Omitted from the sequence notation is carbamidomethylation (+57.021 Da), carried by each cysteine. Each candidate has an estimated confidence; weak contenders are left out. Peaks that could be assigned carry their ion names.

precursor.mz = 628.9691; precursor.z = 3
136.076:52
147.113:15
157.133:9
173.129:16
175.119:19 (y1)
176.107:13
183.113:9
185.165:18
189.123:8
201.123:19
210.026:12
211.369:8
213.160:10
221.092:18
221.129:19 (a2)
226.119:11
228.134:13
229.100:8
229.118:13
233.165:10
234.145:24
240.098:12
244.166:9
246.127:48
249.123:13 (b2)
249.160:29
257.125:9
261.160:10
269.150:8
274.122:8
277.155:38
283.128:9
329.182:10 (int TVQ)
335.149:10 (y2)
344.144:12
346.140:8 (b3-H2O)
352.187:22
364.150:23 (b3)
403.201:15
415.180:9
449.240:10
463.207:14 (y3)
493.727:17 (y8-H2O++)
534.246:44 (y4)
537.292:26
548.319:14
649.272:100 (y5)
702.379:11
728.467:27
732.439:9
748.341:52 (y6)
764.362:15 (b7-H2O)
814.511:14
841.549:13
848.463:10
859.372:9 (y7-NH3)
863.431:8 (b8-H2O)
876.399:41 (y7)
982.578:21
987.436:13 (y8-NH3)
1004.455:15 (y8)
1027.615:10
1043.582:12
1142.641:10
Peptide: FTDLFGTVQQVDAQCR (secure, 99%)
Formula: C81H125N23O27S; Precursor error: +1.0 ppm; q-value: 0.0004; Precursor neutral mass: 1883.885 Da; Order not shown by the fragments: F1-T2, L4-V8

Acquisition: The material is from Synechocystis sp. PCC 6803 substr. GT-I. Sample conditions: strain: PCC 6803 substrain GT-I; material: cells; medium: BG-11; setting: turbidostat photobioreactor, artificial day-night light regime, 7% CO2. Enzyme used for proteolysis: trypsin. Spectra from Q Exactive HF, fragmentation method HCD.